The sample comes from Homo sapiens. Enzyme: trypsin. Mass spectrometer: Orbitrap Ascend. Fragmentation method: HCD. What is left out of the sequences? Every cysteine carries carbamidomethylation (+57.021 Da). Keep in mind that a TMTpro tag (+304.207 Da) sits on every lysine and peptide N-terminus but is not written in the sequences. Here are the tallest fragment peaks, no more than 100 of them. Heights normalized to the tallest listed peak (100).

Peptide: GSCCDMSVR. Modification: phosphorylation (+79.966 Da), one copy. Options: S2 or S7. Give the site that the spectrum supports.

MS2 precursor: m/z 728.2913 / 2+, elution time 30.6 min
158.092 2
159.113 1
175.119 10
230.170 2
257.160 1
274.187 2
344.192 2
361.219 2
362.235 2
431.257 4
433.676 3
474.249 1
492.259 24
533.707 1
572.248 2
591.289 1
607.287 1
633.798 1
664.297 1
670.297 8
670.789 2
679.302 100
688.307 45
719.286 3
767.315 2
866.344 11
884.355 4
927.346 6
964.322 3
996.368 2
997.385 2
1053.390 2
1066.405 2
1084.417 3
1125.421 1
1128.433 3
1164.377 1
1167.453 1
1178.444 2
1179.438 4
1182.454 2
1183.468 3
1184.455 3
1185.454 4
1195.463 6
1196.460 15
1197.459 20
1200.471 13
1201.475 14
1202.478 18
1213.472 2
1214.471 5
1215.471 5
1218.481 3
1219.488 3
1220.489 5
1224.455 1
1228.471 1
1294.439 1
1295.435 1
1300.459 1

The evidence from y4 at 492.259, y7 at 927.346 and b5 at 964.322 fits S2 and not S7. It is on S2, making the peptide GS[Phospho]CCDMSVR.

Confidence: 99%
Marked peaks: 679.302 p-H3PO4++; 492.259 y4; 866.344 b5-H3PO4; 175.119 y1; 927.346 y7; 431.257 b2-H3PO4; 719.286 p-H2O++; 1084.417 b7-H3PO4; 964.322 b5; 361.219 y3; 158.092 y1-NH3; 997.385 b6-H3PO4; 996.368 y8-H3PO4; 274.187 y2; 767.315 y6; 362.235 b1; 344.192 y3-NH3; 607.287 y5; 257.160 y2-NH3; 591.289 b3-H3PO4; 1164.377 b7-H2O; 474.249 y4-H2O